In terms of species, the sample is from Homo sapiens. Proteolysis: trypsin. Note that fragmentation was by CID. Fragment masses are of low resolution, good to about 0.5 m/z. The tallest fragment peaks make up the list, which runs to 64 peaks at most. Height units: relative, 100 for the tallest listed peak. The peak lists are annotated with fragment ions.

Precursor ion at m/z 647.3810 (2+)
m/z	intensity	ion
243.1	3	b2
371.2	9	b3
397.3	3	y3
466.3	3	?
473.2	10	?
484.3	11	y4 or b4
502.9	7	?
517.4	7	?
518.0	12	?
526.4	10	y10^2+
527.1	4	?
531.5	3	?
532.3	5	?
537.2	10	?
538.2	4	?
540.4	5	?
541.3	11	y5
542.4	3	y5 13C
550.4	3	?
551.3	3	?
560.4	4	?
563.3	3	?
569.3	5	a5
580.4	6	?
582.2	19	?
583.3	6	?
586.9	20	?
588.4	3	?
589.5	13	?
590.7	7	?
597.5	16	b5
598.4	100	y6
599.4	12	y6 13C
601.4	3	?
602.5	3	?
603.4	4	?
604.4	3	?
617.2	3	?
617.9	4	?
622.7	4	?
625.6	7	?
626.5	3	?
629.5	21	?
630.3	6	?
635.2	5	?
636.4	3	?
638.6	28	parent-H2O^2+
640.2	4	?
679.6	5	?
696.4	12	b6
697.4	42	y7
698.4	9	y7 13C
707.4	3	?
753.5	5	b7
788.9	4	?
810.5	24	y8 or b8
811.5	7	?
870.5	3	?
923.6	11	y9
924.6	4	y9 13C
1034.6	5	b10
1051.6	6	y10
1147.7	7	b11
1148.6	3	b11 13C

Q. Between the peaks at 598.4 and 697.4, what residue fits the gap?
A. Spacing 99.0 -> valine (V), residue mass 99.1.

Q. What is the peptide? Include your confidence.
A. LEQLLVGGSHLK [0.99]

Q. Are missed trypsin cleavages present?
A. No site was missed.

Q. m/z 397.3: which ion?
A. It is y3 at m/z 397.3: the last 3 residues (HLK), charge 1+.